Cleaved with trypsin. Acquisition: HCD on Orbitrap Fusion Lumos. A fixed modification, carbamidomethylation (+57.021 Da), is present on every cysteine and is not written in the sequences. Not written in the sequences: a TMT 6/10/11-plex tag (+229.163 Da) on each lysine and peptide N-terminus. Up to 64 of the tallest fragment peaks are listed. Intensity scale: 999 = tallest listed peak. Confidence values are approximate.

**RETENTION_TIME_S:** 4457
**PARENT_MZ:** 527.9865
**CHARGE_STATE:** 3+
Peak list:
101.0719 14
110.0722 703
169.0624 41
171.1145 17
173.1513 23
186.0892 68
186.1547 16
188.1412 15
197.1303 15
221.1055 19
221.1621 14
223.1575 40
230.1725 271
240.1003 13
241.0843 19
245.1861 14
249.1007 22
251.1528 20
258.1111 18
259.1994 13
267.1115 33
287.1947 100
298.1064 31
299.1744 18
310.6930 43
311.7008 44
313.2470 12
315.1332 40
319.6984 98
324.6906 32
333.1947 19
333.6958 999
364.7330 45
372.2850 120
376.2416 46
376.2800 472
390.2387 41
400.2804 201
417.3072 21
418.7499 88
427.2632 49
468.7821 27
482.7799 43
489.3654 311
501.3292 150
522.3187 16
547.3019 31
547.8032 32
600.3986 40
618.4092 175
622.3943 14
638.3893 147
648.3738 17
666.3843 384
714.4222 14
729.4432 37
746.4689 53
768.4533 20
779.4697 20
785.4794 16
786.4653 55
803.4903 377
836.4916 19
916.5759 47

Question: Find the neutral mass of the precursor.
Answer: 1580.938 Da = 3 × (m/z − 1.00728).

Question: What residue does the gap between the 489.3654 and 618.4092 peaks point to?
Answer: A gap of 129.0438 fits glutamate (E), residue mass 129.0426.

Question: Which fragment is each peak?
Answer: 376.2800 y1 | 489.3654 y2 | 245.1861 y2^2+ | 618.4092 y3 | 746.4689 y4 | 803.4903 y5 | 916.5759 y6 | 287.1947 b1 | 400.2804 b2 | 666.3843 b4 | 333.6958 b4^2+ | 779.4697 b5 | 390.2387 b5^2+ | 836.4916 b6 | 418.7499 b6^2+ | 482.7799 b7^2+ | 547.3019 b8^2+ | 600.3986 y3-H2O | 729.4432 y4-NH3 | 364.7330 y4-H2O^2+ | 785.4794 y5-H2O | 786.4653 y5-NH3 | 324.6906 b4-H2O^2+ | 259.1994 a1 | 372.2850 a2 | 501.3292 a3 | 638.3893 a4 | 522.3187 p-NH3^3+ | 171.1145 internal-IG | 186.0892 internal-GQ | 223.1575 internal-HI-CO | 240.1003 internal-QE-H2O | 249.1007 internal-EH-H2O | 251.1528 internal-HI | 258.1111 internal-QE | 267.1115 internal-EH | 299.1744 internal-IGQ | 315.1332 internal-GQE | 101.0719 Imm-Q | 110.0722 Imm-H | 230.1725 tag ion | 547.8032 b8^2+ M+1

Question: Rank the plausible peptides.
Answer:
* GIEHIGQELK, 0.99

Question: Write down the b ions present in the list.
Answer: b1, b2, b4, b5, b6, b7 and b8.